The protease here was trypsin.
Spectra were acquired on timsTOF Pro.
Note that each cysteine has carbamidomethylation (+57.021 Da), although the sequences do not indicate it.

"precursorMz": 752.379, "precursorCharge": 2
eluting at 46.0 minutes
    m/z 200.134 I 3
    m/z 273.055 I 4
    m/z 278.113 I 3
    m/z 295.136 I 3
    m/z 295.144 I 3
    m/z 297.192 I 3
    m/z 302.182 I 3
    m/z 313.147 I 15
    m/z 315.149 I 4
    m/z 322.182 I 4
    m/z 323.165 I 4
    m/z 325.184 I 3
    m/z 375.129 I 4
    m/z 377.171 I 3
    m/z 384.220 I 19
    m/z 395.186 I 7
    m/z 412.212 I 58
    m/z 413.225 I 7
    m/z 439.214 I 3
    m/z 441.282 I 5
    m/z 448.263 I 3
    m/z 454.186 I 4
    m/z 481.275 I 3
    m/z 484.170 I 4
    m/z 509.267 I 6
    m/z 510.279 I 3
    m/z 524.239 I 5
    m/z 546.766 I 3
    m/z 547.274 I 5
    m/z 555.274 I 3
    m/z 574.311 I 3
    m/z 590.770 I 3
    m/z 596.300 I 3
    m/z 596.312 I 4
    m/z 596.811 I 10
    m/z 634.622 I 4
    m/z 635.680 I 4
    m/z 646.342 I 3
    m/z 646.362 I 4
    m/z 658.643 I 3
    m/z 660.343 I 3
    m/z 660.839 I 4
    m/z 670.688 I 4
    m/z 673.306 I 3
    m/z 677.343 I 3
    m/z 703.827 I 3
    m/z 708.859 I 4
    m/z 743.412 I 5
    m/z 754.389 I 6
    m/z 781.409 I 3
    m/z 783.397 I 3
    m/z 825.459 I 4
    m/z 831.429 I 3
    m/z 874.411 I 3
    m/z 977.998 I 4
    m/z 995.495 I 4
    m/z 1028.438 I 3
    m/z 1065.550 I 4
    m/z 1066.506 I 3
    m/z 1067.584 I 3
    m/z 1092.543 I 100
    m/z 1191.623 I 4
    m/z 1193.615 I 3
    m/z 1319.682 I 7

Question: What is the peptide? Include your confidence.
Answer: SPQVPVTCVDVFR
Assignment confidence: very strong

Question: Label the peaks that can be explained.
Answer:
322.182,y2
995.495,y8
1092.543,y9
546.766,y9 2+
1191.623,y10
596.312,y10 2+
1319.682,y11
660.343,y11 2+
708.859,y12 2+
313.147,b3
412.212,b4
509.267,b5
295.144,b3-H2O
395.186,b4-NH3
1066.506,b10-NH3
384.220,a4
481.275,a5
325.184,int(PQV)
375.129,int(CVD)
660.839,y11 2+ M+1

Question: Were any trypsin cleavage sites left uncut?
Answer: None present.

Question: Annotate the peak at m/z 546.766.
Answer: The ion y9 2+ gives the peak at m/z 546.766; it corresponds to the last 9 residues (PVTCVDVFR), charge 2+.

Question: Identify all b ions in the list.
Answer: b3, b4 and b5.

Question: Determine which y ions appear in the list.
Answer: y2, y8, y9, y10, y11 and y12.